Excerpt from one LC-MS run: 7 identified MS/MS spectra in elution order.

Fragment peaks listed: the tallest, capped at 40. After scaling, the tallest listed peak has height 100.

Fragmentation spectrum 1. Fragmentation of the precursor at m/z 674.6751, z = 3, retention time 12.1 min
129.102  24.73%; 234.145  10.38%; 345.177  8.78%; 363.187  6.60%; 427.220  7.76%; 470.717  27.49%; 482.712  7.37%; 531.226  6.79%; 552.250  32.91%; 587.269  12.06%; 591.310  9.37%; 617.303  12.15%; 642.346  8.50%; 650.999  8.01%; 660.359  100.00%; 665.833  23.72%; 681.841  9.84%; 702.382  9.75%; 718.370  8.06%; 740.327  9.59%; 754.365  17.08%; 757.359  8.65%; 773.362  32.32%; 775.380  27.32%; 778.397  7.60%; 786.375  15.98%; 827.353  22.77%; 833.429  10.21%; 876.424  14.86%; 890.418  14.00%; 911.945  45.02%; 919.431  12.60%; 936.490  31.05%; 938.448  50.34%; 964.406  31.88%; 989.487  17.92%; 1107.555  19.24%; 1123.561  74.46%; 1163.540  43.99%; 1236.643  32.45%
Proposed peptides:
#1 AKANSDAQLGKYDPSIESK 99%
Formula: C86H140N24O32; Matched intensity: 53%; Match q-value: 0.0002; Measured neutral mass: 2021.003 Da
Labelled peaks: 129.10 is y1-H2O; 234.15 is y2; 345.18 is y3-H2O; 363.19 is y3; 427.22 is internal PSIE; 587.27 is b6; 642.35 is y6-H2O; 651.00 is y18³⁺; 660.36 is y6; 681.84 is b13²⁺; 718.37 is y13²⁺; 775.38 is y7; 786.38 is b8; 876.42 is y16²⁺; 911.95 is y17²⁺; 938.45 is y8; 1123.56 is y10; 1236.64 is y11

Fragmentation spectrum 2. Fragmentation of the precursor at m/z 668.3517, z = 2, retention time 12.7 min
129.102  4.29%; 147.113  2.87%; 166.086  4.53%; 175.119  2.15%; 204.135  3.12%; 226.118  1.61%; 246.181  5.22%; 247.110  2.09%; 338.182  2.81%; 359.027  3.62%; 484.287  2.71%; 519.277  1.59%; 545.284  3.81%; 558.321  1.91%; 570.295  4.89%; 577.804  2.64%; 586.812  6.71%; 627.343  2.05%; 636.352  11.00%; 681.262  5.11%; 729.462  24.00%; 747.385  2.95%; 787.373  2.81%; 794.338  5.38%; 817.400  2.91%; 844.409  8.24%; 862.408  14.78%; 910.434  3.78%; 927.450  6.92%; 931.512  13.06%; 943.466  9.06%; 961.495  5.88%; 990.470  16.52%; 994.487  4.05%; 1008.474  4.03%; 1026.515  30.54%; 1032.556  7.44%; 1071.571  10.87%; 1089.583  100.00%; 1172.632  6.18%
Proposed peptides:
#1 VM[Oxidation]GTSDVRLDVK 99%
Formula: C55H98N16O20S; Matched intensity: 67%; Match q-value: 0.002; Measured neutral mass: 1334.689 Da
Labelled peaks: 129.10 is y1-H2O; 147.11 is y1; 246.18 is y2; 247.11 is b2; 484.29 is internal DVRL; 636.35 is p-CH4SO²⁺; 729.46 is y6; 844.41 is b8-H2O; 862.41 is b8; 931.51 is y8; 1026.52 is b10-CH4SO; 1032.56 is y9; 1071.57 is y10-H2O; 1089.58 is y10

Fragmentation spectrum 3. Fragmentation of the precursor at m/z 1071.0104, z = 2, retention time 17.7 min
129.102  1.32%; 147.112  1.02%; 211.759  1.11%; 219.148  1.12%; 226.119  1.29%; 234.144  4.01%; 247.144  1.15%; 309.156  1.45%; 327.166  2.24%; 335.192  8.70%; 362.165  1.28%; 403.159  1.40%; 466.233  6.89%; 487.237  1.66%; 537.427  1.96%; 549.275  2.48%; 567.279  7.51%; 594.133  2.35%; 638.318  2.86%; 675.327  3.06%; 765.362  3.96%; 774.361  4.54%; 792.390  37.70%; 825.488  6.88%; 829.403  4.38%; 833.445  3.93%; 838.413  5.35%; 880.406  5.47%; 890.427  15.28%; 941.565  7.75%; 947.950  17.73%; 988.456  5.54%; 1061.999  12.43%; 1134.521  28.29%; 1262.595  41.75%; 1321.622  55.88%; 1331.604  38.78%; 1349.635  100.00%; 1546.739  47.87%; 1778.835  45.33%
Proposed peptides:
#1 VFDTTLRDGEQSPGATMTSK 99%
Formula: C89H145N25O34S; Matched intensity: 59%; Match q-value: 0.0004; Measured neutral mass: 2140.006 Da
Labelled peaks: 129.10 is y1-H2O; 147.11 is y1; 219.15 is a2; 226.12 is internal PGA; 234.14 is y2; 247.14 is b2; 327.17 is internal PGAT; 335.19 is y3; 362.17 is b3; 466.23 is y4; 549.28 is y5-H2O; 567.28 is y5; 638.32 is y6; 675.33 is b12²⁺; 792.39 is y8; 829.40 is b16-H2O²⁺; 833.45 is b7; 890.43 is y17²⁺; 947.95 is y18²⁺; 988.46 is b9-NH3; 1062.00 is p-H2O²⁺; 1262.60 is b11; 1331.60 is b12-H2O; 1349.64 is b12

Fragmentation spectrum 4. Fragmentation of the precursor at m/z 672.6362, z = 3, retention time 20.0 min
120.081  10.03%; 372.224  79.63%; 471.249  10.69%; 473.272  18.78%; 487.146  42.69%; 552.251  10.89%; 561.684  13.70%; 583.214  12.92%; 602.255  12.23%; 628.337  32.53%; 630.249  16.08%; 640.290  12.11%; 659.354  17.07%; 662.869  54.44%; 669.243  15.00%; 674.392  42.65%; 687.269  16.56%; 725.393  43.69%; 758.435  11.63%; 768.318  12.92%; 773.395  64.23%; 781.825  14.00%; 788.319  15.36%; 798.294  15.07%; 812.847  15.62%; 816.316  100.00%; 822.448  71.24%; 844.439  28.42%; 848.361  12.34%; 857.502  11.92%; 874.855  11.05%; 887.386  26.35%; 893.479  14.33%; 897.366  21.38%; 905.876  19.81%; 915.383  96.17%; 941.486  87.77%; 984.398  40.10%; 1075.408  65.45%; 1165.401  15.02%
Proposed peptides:
#1 FTDEHGEVC[Carbamidomethyl]PANWTPGAK 99%
Formula: C88H126N24O29S; Matched intensity: 57%; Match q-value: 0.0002; Measured neutral mass: 2014.887 Da
Labelled peaks: 120.08 is F immonium; 372.22 is y4; 471.25 is y9²⁺; 473.27 is y5; 602.26 is a5; 630.25 is b5; 659.35 is y6; 687.27 is b6; 773.40 is y7; 788.32 is a7; 798.29 is b7-H2O; 816.32 is b7; 844.44 is y8; 887.39 is a8; 897.37 is b8-H2O; 915.38 is b8; 941.49 is y9; 1075.41 is b9

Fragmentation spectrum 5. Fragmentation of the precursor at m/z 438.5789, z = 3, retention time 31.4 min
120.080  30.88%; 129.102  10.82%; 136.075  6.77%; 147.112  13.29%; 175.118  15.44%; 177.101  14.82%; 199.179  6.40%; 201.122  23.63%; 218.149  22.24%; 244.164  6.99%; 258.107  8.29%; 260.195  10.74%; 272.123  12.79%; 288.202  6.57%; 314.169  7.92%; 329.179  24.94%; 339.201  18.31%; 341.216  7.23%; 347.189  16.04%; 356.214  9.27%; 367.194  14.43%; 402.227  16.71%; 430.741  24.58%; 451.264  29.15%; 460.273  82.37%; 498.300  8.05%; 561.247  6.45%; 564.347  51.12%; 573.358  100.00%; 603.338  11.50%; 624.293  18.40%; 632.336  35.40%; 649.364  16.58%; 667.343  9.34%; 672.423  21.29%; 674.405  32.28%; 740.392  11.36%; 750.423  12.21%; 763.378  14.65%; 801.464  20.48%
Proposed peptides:
#1 EAAIQEVIIEAK 99%
Formula: C58H100N14O20; Matched intensity: 50%; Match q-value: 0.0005; Measured neutral mass: 1312.715 Da
Labelled peaks: 129.10 is y1-H2O; 147.11 is y1; 201.12 is y2-NH3; 218.15 is y2; 258.11 is internal QE; 272.12 is b3; 314.17 is internal IEA; 329.18 is y3-H2O; 347.19 is y3; 356.21 is internal IIE; 367.19 is b4-H2O; 460.27 is y4; 573.36 is y5; 624.29 is b6-H2O; 672.42 is y6; 801.46 is y7

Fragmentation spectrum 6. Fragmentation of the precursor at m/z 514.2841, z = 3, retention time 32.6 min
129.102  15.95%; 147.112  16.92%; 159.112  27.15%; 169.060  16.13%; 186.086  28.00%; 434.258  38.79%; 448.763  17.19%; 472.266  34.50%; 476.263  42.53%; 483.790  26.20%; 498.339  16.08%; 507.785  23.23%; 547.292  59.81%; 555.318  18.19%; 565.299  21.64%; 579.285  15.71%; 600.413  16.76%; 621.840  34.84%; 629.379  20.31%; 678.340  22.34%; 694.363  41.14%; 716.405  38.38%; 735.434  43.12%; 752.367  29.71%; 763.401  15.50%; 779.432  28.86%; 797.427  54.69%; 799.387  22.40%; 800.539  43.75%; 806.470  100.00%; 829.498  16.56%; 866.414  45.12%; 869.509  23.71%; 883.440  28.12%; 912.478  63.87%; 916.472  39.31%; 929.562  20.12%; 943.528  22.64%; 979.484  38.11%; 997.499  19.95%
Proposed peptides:
#1 GQILDAHAAAFSLVK 99%
Formula: C70H113N19O20; Matched intensity: 29%; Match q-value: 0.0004; Measured neutral mass: 1539.830 Da
Labelled peaks: 129.10 is y1-H2O; 147.11 is y1; 169.06 is b2-NH3; 186.09 is b2; 472.27 is y9²⁺; 507.79 is y10²⁺; 565.30 is y11²⁺; 621.84 is y12²⁺; 735.43 is y7; 806.47 is y8; 943.53 is y9

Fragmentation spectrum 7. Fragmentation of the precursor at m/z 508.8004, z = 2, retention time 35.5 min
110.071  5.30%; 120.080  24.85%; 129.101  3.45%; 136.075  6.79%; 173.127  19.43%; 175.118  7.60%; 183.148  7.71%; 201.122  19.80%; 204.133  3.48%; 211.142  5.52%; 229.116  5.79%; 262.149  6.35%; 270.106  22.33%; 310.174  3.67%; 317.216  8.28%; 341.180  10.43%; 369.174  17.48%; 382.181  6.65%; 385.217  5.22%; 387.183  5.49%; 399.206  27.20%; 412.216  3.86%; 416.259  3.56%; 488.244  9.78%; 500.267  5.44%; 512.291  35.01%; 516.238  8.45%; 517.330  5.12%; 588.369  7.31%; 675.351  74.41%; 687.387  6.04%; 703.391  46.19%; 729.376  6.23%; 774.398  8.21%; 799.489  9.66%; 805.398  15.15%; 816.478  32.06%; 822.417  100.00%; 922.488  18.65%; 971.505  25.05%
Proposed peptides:
#1 SLIDASLLGK 99%
Formula: C45H81N11O15; Matched intensity: 24%; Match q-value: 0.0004; Measured neutral mass: 1015.586 Da
Labelled peaks: 129.10 is y1-H2O; 173.13 is a2; 201.12 is b2; 204.13 is y2; 317.22 is y3; 387.18 is internal IDAS; 500.27 is b5; 517.33 is y5; 588.37 is y6; 703.39 is y7; 816.48 is y8

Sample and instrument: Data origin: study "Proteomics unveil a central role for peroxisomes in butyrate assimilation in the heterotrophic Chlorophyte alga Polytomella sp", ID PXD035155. The sample was obtained from Polytomella sp. SAG 198.80. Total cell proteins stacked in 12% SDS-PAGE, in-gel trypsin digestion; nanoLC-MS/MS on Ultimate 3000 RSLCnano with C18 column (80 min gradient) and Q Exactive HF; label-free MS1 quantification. Experimental condition: strain: SAG 198.80; material: cells; medium: HAP medium with acetate (1 gC/L); time: exponential growth phase. Proteolysis: trypsin. Spectra from Q Exactive HF.